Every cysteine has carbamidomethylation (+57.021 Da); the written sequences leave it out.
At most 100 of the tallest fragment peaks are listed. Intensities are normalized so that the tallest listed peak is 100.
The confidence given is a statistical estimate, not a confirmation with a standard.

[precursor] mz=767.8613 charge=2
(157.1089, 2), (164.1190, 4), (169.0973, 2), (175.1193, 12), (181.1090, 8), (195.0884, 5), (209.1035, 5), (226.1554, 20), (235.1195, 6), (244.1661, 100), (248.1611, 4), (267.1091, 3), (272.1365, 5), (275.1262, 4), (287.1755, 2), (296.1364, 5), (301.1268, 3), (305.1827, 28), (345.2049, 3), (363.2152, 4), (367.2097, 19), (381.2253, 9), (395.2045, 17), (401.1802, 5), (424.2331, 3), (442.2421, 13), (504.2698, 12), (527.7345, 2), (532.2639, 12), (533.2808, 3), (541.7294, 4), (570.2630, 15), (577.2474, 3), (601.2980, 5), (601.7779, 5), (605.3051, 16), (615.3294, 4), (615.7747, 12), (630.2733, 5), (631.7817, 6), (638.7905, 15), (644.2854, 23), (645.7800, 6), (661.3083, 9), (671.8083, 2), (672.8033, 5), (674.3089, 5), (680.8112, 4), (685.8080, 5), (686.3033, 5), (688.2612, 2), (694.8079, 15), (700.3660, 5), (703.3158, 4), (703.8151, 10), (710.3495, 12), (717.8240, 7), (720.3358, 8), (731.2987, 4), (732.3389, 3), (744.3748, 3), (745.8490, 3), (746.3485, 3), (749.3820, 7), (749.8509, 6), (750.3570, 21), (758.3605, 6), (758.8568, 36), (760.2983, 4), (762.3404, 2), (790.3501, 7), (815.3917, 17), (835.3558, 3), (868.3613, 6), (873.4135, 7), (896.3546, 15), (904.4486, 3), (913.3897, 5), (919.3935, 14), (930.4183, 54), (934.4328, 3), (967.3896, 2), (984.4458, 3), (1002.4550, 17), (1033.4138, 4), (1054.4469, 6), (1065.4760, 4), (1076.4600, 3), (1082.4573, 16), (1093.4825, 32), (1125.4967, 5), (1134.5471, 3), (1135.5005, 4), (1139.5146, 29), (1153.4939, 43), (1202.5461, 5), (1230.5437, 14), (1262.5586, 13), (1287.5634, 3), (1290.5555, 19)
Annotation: 248.1611 [y2], 305.1827 [y3], 442.2421 [y4], 605.3051 [y5], 720.3358 [y6], 835.3558 [y7], 934.4328 [y8], 1134.5471 [y10], 272.1365 [b2], 401.1802 [b3], 601.2980 [b5], 700.3660 [b6], 815.3917 [b7], 930.4183 [b8], 1093.4825 [b9], 1230.5437 [b10], 615.7747 [b10(2+)], 1287.5634 [b11], 644.2854 [b11(2+)], 694.8079 [b12(2+)], 287.1755 [y3-18], 424.2331 [y4-18], 680.8112 [y12-18(2+)], 913.3897 [b8-17], 1076.4600 [b9-17], 685.8080 [b12-18(2+)], 1202.5461 [a10], 758.8568 [p-18(2+)], 296.1364 [internal HGT], 686.3033 [b12-18(2+)+i]
First choice: RDETVVDDYHGTK (99%)
Modifications: none
Formula: C64H99N19O25
Calculated monoisotopic mass: 1533.7059 Da
Error: +1.4 ppm
Intensity explained: 34%
Bonds covered: 10 of 12
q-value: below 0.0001
Observed mass: 1533.708 Da

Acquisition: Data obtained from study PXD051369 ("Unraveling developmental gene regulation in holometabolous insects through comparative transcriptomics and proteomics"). Sample origin: Bombyx mori. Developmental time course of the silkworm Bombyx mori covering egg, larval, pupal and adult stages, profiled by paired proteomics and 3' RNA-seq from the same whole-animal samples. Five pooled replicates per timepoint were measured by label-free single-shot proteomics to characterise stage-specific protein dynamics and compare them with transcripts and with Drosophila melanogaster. Conditions of this sample: material: whole animal; time: pupa, day 3 post-pupation; stage: pupa. Protease for the digest: trypsin. Fragmentation: HCD; instrument: Orbitrap Exploris 480.